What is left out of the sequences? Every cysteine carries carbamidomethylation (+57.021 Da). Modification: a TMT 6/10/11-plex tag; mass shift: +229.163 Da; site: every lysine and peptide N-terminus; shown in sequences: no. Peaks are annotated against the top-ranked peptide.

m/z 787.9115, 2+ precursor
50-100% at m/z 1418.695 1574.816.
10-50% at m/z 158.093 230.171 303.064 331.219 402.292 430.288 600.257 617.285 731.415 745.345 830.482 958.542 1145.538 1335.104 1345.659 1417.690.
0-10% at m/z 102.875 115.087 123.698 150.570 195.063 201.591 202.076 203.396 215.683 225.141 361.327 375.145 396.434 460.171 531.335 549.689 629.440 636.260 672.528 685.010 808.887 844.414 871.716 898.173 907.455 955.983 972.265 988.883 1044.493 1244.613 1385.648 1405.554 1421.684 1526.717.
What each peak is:
y5: 617.29
y6: 745.35
y7: 844.41
y9: 1044.49
y10: 1145.54
y11: 1244.61
b1: 331.22
b2: 430.29
b3: 531.34
b5: 731.42
b6: 830.48
b7: 958.54
y1-NH3: 158.09
y3-NH3: 375.15
y5-NH3: 600.26
a2: 402.29
precursor: 1574.82
tag ion: 230.17
ID: TVTAEVQPQCGR
Estimated probability: 0.99
Next best: none close
Modified residues: only the fixed ones; Molecular formula: C62[13C]4H112N19[15N]O22S; Precursor mass error: -0.1 ppm; Share of listed intensity explained: 55%; Bond coverage: 6 of 11; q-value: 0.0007; Source protein: Prolyl 3-hydroxylase 1 (P3H1, Q32P28); Organism: Homo sapiens; Precursor neutral mass: 1573.808 Da; Residues whose order the peaks leave open: A4-E5, P8-R12

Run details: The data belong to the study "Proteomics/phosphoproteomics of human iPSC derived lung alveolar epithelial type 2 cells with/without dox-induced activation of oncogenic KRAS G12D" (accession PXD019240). In terms of species, the sample is from Homo sapiens. Sample conditions: strain: iPSC line with NKX2-1 GFP and SFTPC tdTomato reporters; material: iPSC-derived alveolar epithelial type 2 cells; genotype: doxycycline-inducible KRAS G12D in AAVS1; extract: whole proteome; tmt mix: doxycycline vs vehicle. The peptides come from proteins digested with trypsin. MS used: Q Exactive HF-X. Processing: isotope clusters collapsed and converted to charge 1; other peaks left as measured.